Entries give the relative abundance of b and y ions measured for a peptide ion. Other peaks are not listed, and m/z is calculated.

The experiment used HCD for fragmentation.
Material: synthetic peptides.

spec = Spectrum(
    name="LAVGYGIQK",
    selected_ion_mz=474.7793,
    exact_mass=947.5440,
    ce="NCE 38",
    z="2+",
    peaks={147.1128: (26, "y1+"), 185.1284: (100, "b2+"), 275.1714: (52, "y2+"), 341.2183: (2, "b4+"), 388.2554: (10, "y3+"), 418.2372: (3, "y8++"), 445.2769: (38, "y4+"), 561.3031: (3, "b6+"), 608.3402: (23, "y5+"), 665.3617: (80, "y6+"), 764.4301: (41, "y7+"), 835.4672: (22, "y8+")}
)

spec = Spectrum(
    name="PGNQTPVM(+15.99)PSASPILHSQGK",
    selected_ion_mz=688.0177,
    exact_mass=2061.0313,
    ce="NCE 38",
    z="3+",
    peaks={147.1128: (44, "y1+"), 155.0815: (36, "b2+"), 204.1343: (27, "y2+"), 269.1244: (50, "b3+"), 332.1928: (37, "y3+"), 397.1830: (60, "b4+"), 419.2249: (68, "y4+"), 440.2560: (20, "y8++"), 483.7720: (9, "y9++"), 498.2307: (100, "b5+"), 556.2838: (97, "y5+"), 595.2834: (21, "b6+"), 611.3329: (10, "y12++"), 669.3679: (68, "y6+"), 694.3519: (94, "b7+"), 782.4519: (14, "y7+"), 841.3873: (23, "b8+"), 879.5047: (85, "y8+"), 966.5367: (38, "y9+"), 1037.5739: (19, "y10+"), 1124.6058: (14, "y11+"), 1221.6586: (56, "y12+")}
)

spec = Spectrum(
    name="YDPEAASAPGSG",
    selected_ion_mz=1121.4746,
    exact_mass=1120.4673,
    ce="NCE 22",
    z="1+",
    peaks={317.1456: (9, "y4+"), 388.1827: (6, "y5+"), 475.2147: (3, "y6+"), 546.2518: (4, "y7+"), 576.2300: (3, "b5+"), 617.2889: (3, "y8+"), 647.2672: (13, "b6+"), 734.2991: (10, "b7+"), 805.3363: (100, "b8+"), 843.3843: (12, "y10+"), 902.3890: (2, "b9+"), 959.4105: (2, "b10+"), 1046.4425: (6, "b11+")}
)